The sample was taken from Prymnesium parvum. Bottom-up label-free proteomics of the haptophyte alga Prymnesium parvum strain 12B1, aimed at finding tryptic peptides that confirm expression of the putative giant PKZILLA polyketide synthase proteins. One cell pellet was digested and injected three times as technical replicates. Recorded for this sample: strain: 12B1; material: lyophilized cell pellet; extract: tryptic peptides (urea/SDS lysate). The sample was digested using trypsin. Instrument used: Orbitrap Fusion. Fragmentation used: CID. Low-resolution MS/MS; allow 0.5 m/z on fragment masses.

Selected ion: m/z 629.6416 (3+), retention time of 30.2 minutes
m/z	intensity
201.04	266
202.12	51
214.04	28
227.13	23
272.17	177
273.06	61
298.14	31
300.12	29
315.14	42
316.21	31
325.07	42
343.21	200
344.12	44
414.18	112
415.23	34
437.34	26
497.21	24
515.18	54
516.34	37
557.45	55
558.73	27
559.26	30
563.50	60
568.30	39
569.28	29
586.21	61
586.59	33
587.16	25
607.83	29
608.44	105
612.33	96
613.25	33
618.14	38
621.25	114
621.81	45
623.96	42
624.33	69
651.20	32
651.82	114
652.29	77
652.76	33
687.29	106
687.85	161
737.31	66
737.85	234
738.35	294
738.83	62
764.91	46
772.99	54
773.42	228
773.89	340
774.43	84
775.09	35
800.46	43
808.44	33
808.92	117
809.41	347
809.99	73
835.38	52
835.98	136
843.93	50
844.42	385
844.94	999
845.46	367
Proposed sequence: AEAAATASVEDTGANGAKPR
Conf.: 0.90
Theoretical neutral mass: 1885.9130 Da
Error: -5.3 ppm
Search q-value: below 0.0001
Taxon: Prymnesium parvum
Explained peaks: 201.04 [b2], 272.17 [y2 or b3], 343.21 [b4], 414.18 [b5], 415.23 [b5 13C], 497.21 [b6-H2O], 515.18 [b6], 559.26 [b12++], 568.30 [b7-H2O], 586.21 [b7], 607.83 [y12++], 651.82 [y13++], 687.29 [y14++], 737.85 [y15++], 772.99 [y16++], 844.42 [y18++]